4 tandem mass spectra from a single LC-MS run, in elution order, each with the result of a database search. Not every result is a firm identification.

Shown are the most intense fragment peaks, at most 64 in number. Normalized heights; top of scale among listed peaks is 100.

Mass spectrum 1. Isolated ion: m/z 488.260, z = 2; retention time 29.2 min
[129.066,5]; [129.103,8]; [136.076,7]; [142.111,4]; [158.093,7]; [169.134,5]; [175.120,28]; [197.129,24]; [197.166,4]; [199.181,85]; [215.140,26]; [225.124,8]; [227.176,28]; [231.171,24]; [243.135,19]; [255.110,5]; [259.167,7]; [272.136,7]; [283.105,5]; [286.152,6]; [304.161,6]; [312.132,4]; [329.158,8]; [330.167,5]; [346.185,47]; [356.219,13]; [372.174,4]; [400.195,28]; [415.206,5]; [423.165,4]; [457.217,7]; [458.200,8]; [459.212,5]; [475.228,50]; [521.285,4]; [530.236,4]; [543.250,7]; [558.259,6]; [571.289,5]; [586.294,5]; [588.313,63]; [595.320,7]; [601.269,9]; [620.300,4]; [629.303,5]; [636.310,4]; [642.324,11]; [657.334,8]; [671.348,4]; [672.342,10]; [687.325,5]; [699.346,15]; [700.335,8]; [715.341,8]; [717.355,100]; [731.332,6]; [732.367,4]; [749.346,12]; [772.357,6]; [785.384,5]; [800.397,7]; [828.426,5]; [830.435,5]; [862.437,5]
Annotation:
| m/z | ion |
|---|---|
| 175.120 | y1 +R |
| 620.300 | y5 |
| 749.346 | y6 +E |
| 862.437 | y7 +L |
| 227.176 | b2 +LL |
| 356.219 | b3 +E |
| 158.093 | y1-NH3 |
| 731.332 | y6-H2O |
| 199.181 | a2 |
Putative peptide: LLED(cam)SVSR
Posterior probability: 0.55
Competing matches: none

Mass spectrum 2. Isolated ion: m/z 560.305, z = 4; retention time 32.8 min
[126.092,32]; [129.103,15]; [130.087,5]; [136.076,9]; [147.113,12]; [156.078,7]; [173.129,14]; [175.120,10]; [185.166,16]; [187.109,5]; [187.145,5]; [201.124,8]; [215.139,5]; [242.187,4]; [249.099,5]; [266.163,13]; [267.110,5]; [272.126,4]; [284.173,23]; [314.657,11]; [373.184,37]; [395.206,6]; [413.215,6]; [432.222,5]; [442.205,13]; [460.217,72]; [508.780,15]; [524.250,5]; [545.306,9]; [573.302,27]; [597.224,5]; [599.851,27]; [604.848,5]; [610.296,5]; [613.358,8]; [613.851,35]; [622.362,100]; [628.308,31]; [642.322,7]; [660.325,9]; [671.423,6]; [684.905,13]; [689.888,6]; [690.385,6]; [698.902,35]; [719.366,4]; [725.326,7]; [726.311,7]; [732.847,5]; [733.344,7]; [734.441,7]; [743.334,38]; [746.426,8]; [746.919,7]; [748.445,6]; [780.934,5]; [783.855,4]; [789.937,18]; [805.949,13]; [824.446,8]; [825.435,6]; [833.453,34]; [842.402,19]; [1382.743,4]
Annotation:
| m/z | ion |
|---|---|
| 147.113 | y1 +K |
| 284.173 | y2 +H |
| 413.215 | y3 +E |
| 628.308 | y5 +SQ |
| 314.657 | y5^2+ |
| 743.334 | y6 +D |
| 842.402 | y7 +V |
| 746.426 | y12^2+ |
| 789.937 | y13^2+ +S |
| 833.453 | y14^2+ +S |
| 373.184 | b3 +RTD |
| 460.217 | b4 +S |
| 573.302 | b5 +L |
| 508.780 | b9^2+ |
| 613.851 | b11^2+ +PI |
| 698.902 | b12^2+ +K(ac) |
| 805.949 | b14^2+ +VD |
| 129.103 | y1-H2O |
| 130.087 | y1-NH3 |
| 266.163 | y2-H2O |
| 395.206 | y3-H2O |
| 524.250 | y4-NH3 |
| 610.296 | y5-H2O |
| 725.326 | y6-H2O |
| 726.311 | y6-NH3 |
| 780.934 | y13-H2O^2+ |
| 824.446 | y14-H2O^2+ |
| 442.205 | b4-H2O |
| 642.322 | b6-H2O |
| 604.848 | b11-H2O^2+ |
| 690.385 | b12-NH3^2+ |
| 432.222 | a4 |
| 545.306 | a5 |
| 173.129 | int. SL-CO |
| 201.124 | int. SL |
| 249.099 | int. EH-H2O |
| 267.110 | int. EH |
| 126.092 | imm(K(ac)-NH3) |
Putative peptide: RTDSLSSLRPIK(ac)VDSQEHK
Posterior probability: 0.90
Competing matches: none
Explained intensity: 68%
Cleavages seen: 13 of 18
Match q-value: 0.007
From protein: Beta-crystallin B2 (CRYBB2, P43320)
Species: Homo sapiens
Residues whose order the peaks leave open: R1-D3, L8-R9, P10-I11, S15-Q16

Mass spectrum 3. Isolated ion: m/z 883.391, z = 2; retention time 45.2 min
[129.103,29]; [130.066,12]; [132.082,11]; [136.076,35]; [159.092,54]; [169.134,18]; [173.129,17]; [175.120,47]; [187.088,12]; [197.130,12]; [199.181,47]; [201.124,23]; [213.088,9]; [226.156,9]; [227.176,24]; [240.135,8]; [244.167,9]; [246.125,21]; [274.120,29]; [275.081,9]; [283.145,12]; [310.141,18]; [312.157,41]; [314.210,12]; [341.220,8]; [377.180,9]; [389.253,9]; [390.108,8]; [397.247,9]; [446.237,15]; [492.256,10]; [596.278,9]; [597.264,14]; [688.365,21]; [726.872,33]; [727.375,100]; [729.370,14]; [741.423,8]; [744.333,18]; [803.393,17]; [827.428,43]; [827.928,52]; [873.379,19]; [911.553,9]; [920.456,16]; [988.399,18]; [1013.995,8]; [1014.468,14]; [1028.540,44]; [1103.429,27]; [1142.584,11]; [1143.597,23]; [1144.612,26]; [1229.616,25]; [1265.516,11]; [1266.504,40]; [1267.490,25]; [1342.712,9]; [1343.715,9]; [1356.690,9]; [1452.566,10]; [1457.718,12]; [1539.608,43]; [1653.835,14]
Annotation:
| m/z | ion |
|---|---|
| 175.120 | y1 +R |
| 377.180 | y3 +SN(deam) |
| 597.264 | y5 +GY |
| 744.333 | y6 +F |
| 873.379 | y7 +E |
| 988.399 | y8 +N(deam) |
| 1103.429 | y9 +D |
| 1266.504 | y10 +Y |
| 1452.566 | y11 +W |
| 1539.608 | y12 +S |
| 227.176 | b2 +LI |
| 314.210 | b3 +S |
| 199.181 | a2 |
| 136.076 | imm(Y) |
| 159.092 | imm(W) |
Putative peptide: LISWYDN(deam)EFGYSN(deam)R
Posterior probability: 0.99
Competing matches: none
Explained intensity: 31%
Cleavages seen: 10 of 13
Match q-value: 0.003
From protein: Glyceraldehyde-3-phosphate dehydrogenase (GAPDH, P04406)
Species: Homo sapiens
Residues whose order the peaks leave open: G10-Y11, S12-N13

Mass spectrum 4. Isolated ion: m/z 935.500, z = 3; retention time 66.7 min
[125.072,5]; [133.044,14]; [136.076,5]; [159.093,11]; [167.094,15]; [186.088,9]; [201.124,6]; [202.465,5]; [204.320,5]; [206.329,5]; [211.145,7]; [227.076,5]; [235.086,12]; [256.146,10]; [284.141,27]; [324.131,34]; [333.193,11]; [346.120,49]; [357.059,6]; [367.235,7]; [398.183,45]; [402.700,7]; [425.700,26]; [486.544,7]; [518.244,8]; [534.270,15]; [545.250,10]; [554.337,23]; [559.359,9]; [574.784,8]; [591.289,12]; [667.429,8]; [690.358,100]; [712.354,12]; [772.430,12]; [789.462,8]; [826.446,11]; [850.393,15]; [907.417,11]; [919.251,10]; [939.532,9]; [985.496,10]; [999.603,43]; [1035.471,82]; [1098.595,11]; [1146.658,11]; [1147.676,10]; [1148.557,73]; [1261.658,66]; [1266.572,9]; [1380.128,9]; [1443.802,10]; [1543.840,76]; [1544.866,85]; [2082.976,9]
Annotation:
| m/z | ion |
|---|---|
| 333.193 | y2 +WK |
| 559.359 | y4 +LI |
| 789.462 | y6 +VM |
| 999.603 | y8 +PL |
| 1146.658 | y9 +F |
| 1543.840 | y12 +PWN |
| 772.430 | y12^2+ |
| 324.131 | b2 +(cam)-HE |
| 534.270 | b4 +PI |
| 591.289 | b5 +G |
| 690.358 | b6 +V |
| 850.393 | b7 +C(cam) |
| 425.700 | b7^2+ |
| 907.417 | b8 +G |
| 1035.471 | b9 +Q |
| 518.244 | b9^2+ |
| 1148.557 | b10 +I |
| 574.784 | b10^2+ |
| 1261.658 | b11 +I |
| 167.094 | a1 |
| 186.088 | int. GQ |
| 211.145 | int. PI |
| 256.146 | int. PW-CO |
| 284.141 | int. PW |
| 346.120 | int. C(cam)GQ |
| 367.235 | int. PIGV |
| 398.183 | int. PWN |
| 545.250 | int. PWNF |
| 554.337 | int. PLVML |
| 133.044 | imm(C(cam)) |
| 159.093 | imm(W) |
Putative peptide: (cam)-HEPIGVC(cam)GQIIPWNFPLVMLIWK
Posterior probability: 0.60
Competing matches: H(cam)EPIGVC(cam)GQIIPWNFPLVMLIWK (0.10)
Too few site-determining ions to place the modification firmly.

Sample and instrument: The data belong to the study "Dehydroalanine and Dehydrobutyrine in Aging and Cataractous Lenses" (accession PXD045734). Organism of origin: Homo sapiens. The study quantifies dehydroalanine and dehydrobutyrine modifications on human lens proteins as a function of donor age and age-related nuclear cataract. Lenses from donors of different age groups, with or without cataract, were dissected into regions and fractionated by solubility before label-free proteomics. Sample details: material: lens fiber cells; extract: urea-insoluble fraction; lens region: outer nucleus. The protease used was trypsin. Fragment spectra were generated by HCD and measured on Q Exactive.